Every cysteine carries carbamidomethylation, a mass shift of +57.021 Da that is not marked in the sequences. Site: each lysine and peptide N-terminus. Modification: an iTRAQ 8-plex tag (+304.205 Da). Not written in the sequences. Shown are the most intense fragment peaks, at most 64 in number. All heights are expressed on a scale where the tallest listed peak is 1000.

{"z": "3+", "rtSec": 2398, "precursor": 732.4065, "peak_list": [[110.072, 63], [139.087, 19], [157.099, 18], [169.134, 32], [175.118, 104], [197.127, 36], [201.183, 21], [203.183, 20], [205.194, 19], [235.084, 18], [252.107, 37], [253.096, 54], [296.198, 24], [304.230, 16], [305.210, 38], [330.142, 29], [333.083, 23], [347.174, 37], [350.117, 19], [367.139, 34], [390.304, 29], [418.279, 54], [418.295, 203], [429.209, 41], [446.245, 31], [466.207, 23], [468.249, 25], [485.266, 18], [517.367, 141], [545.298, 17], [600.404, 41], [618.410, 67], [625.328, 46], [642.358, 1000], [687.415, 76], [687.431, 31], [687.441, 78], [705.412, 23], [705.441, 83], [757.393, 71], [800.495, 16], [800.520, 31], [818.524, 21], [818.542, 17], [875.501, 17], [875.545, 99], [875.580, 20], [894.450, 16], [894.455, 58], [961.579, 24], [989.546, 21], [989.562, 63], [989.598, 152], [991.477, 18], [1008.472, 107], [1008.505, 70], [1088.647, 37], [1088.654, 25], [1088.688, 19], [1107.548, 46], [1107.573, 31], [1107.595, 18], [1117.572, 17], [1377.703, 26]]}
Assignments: 175.118 = y(1); 347.174 = y(3); 545.298 = y(5); 642.358 = y(6); 757.393 = y(7); 894.450 = y(8); 1008.472 = y(9); 1107.548 = y(10); 1377.703 = y(13); 418.295 = b(1); 517.367 = b(2); 618.410 = b(3); 705.441 = b(4); 818.524 = b(5); 875.545 = b(6); 989.598 = b(7); 1088.654 = b(8); 875.501 = b(14)++; 330.142 = y(3)-NH3; 429.209 = y(4)-NH3; 625.328 = y(6)-NH3; 991.477 = y(9)-NH3; 600.404 = b(3)-H2O; 687.431 = b(4)-H2O; 800.520 = b(5)-H2O; 390.304 = a(1); 169.134 = internal PV-CO; 197.127 = internal PV; 252.107 = internal NH; 110.072 = immonium H; 305.210 = whole tag
Match: LVTSIGNVVNHDPVVGDR, very high, 99%
Share of listed intensity explained: 73%
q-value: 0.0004
Species: Felis catus
Precursor neutral mass: 2194.198 Da

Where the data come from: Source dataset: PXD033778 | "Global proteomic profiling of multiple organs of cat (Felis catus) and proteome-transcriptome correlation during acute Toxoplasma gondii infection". Sample organism: Felis catus. The digestion used trypsin. Run on TripleTOF 5600.